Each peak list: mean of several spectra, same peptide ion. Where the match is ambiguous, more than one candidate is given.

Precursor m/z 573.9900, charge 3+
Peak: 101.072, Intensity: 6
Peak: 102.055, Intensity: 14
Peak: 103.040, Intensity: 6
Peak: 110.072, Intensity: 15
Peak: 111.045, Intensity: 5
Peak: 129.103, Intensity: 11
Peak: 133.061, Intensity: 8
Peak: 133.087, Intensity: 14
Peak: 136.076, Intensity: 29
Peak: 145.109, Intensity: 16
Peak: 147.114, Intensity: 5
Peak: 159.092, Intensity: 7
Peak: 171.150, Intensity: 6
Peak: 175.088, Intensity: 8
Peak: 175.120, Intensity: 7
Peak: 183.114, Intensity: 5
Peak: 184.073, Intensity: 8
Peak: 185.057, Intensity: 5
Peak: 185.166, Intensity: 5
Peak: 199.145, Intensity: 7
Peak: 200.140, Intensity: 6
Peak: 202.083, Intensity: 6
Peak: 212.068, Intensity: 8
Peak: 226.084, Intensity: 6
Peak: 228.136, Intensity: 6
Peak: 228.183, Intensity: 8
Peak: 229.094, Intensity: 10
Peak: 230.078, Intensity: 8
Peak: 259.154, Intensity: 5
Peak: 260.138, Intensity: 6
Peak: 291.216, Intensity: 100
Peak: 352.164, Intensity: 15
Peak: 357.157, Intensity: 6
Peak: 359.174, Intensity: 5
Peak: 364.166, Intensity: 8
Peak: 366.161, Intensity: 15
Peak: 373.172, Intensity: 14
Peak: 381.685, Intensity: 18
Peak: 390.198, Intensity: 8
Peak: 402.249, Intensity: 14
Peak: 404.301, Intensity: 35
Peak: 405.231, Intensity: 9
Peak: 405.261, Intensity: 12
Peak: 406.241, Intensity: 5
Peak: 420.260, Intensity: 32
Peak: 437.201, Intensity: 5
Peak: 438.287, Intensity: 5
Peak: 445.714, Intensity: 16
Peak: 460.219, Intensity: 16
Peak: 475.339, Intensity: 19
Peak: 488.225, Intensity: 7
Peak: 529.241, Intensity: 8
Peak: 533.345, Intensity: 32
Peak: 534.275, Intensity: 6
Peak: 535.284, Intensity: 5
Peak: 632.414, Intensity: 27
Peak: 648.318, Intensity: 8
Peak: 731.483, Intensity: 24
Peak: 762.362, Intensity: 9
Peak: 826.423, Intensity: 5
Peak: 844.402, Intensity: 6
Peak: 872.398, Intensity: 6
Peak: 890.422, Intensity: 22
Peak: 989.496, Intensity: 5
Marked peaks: imm Q = 101.072 | imm E = 102.055 | tag ion = 145.109 | y1 = 291.216 | int. NNQ = 357.157 | y2-H2O = 402.249 | b2 = 405.231 | b2 iso1 = 406.241 | y2 = 420.260 | y3 = 533.345 | b3 = 534.275 | y4 = 632.414 | b4 = 648.318 | y5 = 731.483 | b5 = 762.362 | b6-CH4SO = 826.423 | b6 = 890.422 | b7 = 989.496
Putative IDs:
#1 (itraq4)-IM(ox)ENNQVVVIEK(itraq4) - high
Matched intensity: 43%; Cleavages seen: 10 of 11

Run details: The biological material was derived from Plasmodium falciparum. Fragmentation: HCD.